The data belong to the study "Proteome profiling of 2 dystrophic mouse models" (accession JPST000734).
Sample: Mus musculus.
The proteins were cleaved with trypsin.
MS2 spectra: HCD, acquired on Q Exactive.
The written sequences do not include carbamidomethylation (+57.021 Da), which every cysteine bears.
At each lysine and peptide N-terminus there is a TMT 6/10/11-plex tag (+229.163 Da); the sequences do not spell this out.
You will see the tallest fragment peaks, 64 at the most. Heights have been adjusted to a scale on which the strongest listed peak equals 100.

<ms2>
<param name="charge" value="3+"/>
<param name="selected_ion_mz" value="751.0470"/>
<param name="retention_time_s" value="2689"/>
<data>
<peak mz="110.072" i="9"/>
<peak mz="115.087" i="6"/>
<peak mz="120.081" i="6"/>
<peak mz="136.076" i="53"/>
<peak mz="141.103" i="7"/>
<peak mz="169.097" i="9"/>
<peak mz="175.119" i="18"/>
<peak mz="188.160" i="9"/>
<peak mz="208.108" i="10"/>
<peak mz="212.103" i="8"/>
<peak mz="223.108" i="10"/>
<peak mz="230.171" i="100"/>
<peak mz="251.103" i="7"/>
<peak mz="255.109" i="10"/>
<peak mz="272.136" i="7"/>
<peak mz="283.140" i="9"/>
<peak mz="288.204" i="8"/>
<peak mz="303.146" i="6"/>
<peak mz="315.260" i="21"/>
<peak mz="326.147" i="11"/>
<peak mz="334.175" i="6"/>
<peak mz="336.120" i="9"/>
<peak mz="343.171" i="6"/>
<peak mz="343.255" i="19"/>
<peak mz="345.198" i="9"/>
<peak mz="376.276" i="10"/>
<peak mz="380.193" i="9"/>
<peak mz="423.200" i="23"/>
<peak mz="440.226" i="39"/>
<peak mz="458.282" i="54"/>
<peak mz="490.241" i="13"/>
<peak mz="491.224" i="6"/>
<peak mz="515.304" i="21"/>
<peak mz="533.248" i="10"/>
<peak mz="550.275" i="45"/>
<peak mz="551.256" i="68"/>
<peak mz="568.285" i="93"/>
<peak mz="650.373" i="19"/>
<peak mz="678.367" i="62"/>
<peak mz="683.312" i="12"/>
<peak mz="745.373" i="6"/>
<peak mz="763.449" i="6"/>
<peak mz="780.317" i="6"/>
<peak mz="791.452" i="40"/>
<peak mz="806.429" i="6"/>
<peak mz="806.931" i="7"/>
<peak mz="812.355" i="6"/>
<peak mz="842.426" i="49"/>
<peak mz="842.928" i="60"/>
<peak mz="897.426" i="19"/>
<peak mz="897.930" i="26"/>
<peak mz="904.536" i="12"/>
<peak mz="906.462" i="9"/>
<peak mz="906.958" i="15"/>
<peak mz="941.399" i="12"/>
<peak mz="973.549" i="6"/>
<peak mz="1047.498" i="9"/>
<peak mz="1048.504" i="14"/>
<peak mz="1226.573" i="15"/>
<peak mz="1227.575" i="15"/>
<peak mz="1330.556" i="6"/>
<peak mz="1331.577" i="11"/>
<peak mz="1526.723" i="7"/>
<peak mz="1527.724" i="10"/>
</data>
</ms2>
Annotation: immonium Y at 136.076 | int. PA-CO at 141.103 | int. PA at 169.097 | y1 at 175.119 | y4-NH3++ at 212.103 | int. SY-CO at 223.108 | cleaved tag at 230.171 | int. SY at 251.103 | y2-NH3 at 255.109 | y2 at 272.136 | a1 at 315.260 | y3-NH3 at 326.147 | int. GYI at 334.175 | int. DGY at 336.120 | y3 at 343.171 | b1 at 343.255 | y4-NH3 at 423.200 | y4 at 440.226 | b2 at 458.282 | b3 at 515.304 | y5-H2O at 550.275 | y5-NH3 at 551.256 | y5 at 568.285 | a4 at 650.373 | b4 at 678.367 | y6 at 683.312 | precursor-NH3+++ at 745.373 | b5 at 791.452 | y7 at 812.355 | b12++ at 842.426 | b12++ M+1 at 842.928 | y15++ at 897.426 | y15++ M+1 at 897.930 | b6 at 904.536 | b13++ at 906.462 | b13++ M+1 at 906.958 | y8 at 941.399 | b7-H2O at 973.549
Rank 1: IDGYIISYREEDQPAD(-h2o)R
Confidence: 90%
Not ruled out: none in contention
Chemical formula: C96[13C]4H152N25[15N]O33 | Precursor mass error: +3.2 ppm | Explained intensity: 81% | Bonds covered: 14 of 16 | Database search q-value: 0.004 | From protein: Titin (Ttn, A2ASS6) | Location: 20619-20635 | Species: Mus musculus